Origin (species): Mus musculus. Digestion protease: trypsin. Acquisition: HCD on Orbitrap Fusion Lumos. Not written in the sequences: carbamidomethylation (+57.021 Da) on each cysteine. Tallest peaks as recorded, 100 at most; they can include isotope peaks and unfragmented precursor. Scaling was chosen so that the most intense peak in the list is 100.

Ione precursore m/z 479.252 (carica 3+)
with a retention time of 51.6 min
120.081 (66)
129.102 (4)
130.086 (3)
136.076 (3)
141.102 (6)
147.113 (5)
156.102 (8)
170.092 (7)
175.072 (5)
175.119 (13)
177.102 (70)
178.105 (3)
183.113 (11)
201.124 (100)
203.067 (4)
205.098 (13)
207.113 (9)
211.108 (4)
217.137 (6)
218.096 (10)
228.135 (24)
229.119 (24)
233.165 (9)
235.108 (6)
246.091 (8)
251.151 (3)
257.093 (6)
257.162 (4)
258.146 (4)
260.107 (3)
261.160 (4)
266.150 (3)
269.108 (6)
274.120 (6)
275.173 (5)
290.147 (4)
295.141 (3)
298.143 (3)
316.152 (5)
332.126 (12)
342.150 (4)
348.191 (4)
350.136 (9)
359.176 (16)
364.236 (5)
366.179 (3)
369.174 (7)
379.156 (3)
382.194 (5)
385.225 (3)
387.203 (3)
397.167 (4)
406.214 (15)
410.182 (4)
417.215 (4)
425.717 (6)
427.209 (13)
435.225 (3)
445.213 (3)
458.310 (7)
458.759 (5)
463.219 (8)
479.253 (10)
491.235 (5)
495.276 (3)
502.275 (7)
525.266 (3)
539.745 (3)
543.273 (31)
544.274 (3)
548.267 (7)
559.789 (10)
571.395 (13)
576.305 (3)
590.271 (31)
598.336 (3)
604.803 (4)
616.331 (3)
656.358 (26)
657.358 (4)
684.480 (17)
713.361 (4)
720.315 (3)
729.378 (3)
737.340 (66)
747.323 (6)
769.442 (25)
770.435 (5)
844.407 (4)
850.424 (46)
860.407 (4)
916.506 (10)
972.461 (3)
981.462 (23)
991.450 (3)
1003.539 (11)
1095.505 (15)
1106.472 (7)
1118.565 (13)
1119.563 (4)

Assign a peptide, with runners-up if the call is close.
GFIDSFLIHMQK
Match confidence: confident
Next best: none

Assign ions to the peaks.
immonium F (120.081) | y(1)-H2O (129.102) | y(1)-NH3 (130.086) | y(1) (147.113) | a(2) (177.102) | a(2) M+1 (178.105) | b(2) (205.098) | y(2)-H2O (257.162) | y(2)-NH3 (258.146) | y(2) (275.173) | internal IDS-H2O (298.143) | internal IDS (316.152) | internal DSF-H2O (332.126) | internal SFL (348.191) | internal DSF (350.136) | internal LIH (364.236) | internal IHM (382.194) | y(6)++ (385.225) | internal HMQ (397.167) | y(3) (406.214) | y(7)++ (458.759) | internal FIDS (463.219) | precursor+++ (479.253) | internal LIHM (495.276) | y(8)++ (502.275) | y(4)-H2O (525.266) | y(4) (543.273) | y(4) M+1 (544.274) | y(9)++ (559.789) | y(10)++ (616.331) | y(5) (656.358) | y(5) M+1 (657.358) | y(6) (769.442) | y(7) (916.506) | y(8) (1003.539) | y(9) (1118.565) | y(9) M+1 (1119.563)
Apparently also in the isolation window: DIINMLFYHDR (3+, m/z 479.57): y(1) (175.119) | b(2) (229.119) | y(2) (290.147) | y(3) (427.209) | y(4) (590.271) | y(5) (737.340) | y(6) (850.424) | y(7) (981.462) | y(8) (1095.505)